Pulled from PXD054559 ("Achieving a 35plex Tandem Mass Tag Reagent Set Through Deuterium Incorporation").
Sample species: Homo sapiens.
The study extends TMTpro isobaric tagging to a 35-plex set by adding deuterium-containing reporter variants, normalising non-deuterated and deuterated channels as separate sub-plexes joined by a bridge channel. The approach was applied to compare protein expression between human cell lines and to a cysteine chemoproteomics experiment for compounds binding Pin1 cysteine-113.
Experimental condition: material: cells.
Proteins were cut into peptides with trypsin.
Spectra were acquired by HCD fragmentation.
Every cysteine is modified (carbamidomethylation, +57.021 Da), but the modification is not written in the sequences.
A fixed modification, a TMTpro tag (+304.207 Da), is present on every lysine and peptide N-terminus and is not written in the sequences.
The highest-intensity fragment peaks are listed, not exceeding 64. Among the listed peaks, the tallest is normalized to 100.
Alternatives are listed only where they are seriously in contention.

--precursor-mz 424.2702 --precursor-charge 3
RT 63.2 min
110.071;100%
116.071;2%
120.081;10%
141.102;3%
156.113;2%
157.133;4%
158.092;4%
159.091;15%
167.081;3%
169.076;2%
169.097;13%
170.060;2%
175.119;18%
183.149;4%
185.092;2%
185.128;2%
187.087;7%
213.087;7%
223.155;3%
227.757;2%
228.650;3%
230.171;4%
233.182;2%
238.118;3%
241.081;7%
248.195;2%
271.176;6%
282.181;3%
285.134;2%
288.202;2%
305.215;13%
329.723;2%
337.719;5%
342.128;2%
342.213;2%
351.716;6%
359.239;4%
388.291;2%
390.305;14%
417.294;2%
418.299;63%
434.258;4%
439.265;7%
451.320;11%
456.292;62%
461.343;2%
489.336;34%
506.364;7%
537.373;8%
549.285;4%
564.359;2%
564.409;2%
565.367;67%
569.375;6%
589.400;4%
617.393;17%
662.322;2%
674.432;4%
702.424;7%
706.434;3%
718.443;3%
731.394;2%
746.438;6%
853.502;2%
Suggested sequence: LFHIPAIR, very high
Mods: only the fixed ones; Precursor mass error: +0.4 ppm; Intensity explained: 71%; Bond coverage: 7 of 7; Source protein: Probable E3 ubiquitin-protein ligase HECTD4 (HECTD4, Q9Y4D8); Position in protein: 2467-2474; Organism: Homo sapiens; Measured neutral mass: 1269.789 Da; Order taken from the database: none
Peaks accounted for: 110.071 (imm H) | 120.081 (imm F) | 141.102 (int(PA-28)) | 157.133 (int(AI-28)) | 158.092 (y1-17) | 169.097 (int(PA)) | 175.119 (y1) | 185.128 (int(AI)) | 228.650 (y4(2+)) | 271.176 (y2-17) | 282.181 (int(IPA)) | 285.134 (int(FH)) | 288.202 (y2) | 305.215 (intact tag) | 342.213 (y3-17) | 351.716 (b3(2+)) | 359.239 (y3) | 390.305 (a1) | 418.299 (b1) | 439.265 (y4-17) | 456.292 (y4) | 537.373 (a2) | 565.367 (b2) | 569.375 (y5) | 674.432 (a3) | 702.424 (b3) | 706.434 (y6) | 853.502 (y7)